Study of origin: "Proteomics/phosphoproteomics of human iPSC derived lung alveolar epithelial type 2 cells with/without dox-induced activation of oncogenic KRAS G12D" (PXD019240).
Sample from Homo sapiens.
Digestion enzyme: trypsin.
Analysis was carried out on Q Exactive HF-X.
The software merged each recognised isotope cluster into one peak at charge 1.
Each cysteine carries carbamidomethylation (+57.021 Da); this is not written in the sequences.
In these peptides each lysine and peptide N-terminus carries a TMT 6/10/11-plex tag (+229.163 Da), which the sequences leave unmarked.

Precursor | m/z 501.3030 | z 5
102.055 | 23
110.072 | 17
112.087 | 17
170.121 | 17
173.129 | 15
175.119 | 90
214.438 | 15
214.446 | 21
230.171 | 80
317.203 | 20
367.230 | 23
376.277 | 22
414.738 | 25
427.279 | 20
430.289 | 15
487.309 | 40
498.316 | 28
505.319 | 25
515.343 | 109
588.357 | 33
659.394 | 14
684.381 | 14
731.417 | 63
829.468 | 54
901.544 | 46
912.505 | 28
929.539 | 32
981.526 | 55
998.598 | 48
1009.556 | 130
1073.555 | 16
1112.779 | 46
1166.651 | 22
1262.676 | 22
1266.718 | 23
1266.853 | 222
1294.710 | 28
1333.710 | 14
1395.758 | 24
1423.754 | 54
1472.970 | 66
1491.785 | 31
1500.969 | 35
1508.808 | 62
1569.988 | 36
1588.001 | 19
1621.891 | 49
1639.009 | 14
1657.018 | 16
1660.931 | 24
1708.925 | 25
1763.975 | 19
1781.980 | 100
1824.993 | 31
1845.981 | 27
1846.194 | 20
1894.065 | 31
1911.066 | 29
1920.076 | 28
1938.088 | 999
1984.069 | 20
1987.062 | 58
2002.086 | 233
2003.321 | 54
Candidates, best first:
- KKPAPGPHSSPPEEK [0.99]
Modified residues: only the fixed ones | Formula: C102[13C]16H192N24[15N]4O30 | Precursor error: +0.4 ppm | Backbone bonds with an ion: 8 of 14 | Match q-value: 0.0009 | Protein match: Paired amphipathic helix protein Sin3b (SIN3B, O75182) | Protein positions: 731-745 | Neutral mass: 2501.479 Da
Marked peaks: b6 (1266.853), intact tag (230.171), a8 (1472.970), y4 (731.417), b4 (1112.779), y2-H2O (487.309), b9-H2O (1569.988), b8 (1500.969), y2 (505.319), y5++ (414.738), imm(E) (102.055), y1 (376.277), b9 (1588.001), imm(H) (110.072), b10-H2O (1657.018)